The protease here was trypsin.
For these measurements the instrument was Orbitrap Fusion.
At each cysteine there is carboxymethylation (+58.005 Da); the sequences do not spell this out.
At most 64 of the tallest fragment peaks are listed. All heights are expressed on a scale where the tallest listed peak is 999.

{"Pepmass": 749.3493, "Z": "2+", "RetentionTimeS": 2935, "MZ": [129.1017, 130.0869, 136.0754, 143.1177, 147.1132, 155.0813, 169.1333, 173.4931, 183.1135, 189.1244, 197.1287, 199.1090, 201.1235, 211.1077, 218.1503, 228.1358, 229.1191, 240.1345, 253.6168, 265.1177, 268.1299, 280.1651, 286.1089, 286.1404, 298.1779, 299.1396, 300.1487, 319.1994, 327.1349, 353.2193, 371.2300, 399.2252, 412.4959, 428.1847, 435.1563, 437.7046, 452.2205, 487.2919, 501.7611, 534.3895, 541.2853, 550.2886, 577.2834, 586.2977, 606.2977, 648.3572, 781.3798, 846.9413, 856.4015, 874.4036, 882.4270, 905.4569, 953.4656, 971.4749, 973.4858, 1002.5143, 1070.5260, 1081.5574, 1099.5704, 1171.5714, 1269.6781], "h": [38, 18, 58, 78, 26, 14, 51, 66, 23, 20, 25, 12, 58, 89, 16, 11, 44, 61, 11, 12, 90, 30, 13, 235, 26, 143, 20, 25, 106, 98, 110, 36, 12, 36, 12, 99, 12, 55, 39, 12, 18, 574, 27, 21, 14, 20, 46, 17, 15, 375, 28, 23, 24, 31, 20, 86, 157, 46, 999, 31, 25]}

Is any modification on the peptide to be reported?
No modification to report.

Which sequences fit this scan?
YYTPVPCEPATAK (0.99)

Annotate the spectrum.
* 147.1132 = y1
* 218.1503 = y2
* 319.1994 = y3
* 487.2919 = y5
* 874.4036 = y8
* 437.7046 = y8++
* 1070.5260 = y10
* 1171.5714 = y11
* 327.1349 = b2
* 428.1847 = b3
* 129.1017 = y1-H2O
* 130.0869 = y1-NH3
* 201.1235 = y2-NH3
* 856.4015 = y8-H2O
* 577.2834 = y11-H2O++
* 606.2977 = b5-H2O
* 299.1396 = a2
* 280.1651 = int(TPV-H2O)
* 298.1779 = int(TPV)
* 136.0754 = Y immonium